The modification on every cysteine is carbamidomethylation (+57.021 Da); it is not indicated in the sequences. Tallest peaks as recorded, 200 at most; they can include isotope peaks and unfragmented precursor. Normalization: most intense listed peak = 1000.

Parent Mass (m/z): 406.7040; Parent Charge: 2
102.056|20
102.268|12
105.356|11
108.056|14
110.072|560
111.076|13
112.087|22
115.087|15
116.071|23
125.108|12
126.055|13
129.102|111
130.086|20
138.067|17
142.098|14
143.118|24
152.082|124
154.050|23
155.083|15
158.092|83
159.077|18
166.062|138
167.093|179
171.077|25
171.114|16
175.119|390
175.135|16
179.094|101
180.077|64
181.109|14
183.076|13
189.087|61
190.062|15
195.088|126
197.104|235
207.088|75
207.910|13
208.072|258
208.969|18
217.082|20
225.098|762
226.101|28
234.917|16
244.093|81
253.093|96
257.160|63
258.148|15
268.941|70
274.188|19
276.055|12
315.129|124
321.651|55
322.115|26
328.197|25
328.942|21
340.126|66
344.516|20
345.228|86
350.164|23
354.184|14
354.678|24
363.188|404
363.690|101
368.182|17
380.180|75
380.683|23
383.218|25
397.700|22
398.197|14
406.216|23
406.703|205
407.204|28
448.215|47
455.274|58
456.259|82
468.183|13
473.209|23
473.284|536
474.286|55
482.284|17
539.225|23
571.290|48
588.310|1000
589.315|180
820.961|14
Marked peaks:
175.119 → y1 +R
274.188 → y2 +V
345.228 → y3 +A
473.284 → y4 +Q
588.310 → y5 +D
363.188 → y6(2+) +H
225.098 → b2 +SH
340.126 → b3 +D
468.183 → b4 +Q
539.225 → b5 +A
158.092 → y1-NH3
257.160 → y2-NH3
328.197 → y3-NH3
455.274 → y4-H2O
456.259 → y4-NH3
571.290 → y5-NH3
354.184 → y6-H2O(2+)
354.678 → y6-NH3(2+)
207.088 → b2-H2O
322.115 → b3-H2O
197.104 → a2
397.700 → p-H2O(2+)
406.703 → p(2+)
143.118 → int(AV-CO)
171.114 → int(AV)
244.093 → int(DQ)
253.093 → int(HD)
315.129 → int(DQA)
110.072 → imm(H)
112.087 → imm(R-NH3)
111.076 → imm(H)+i
226.101 → b2+i
363.690 → y6(2+)+i
407.204 → p(2+)+i
474.286 → y4+i
589.315 → y5+i
Top hit: SHDQAVR (99%)
Mods: none
Calculated monoisotopic mass: 811.3937 Da
Error: -0.3 ppm
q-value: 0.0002
From protein: Leukotriene A-4 hydrolase (LTA4H, P09960)
Species: Homo sapiens
Precursor neutral mass: 811.393 Da

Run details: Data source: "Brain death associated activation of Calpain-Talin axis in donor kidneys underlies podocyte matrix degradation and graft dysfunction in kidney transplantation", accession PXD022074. The sample was obtained from Homo sapiens. Cleaved with trypsin. The peptides were measured on Q Exactive HF.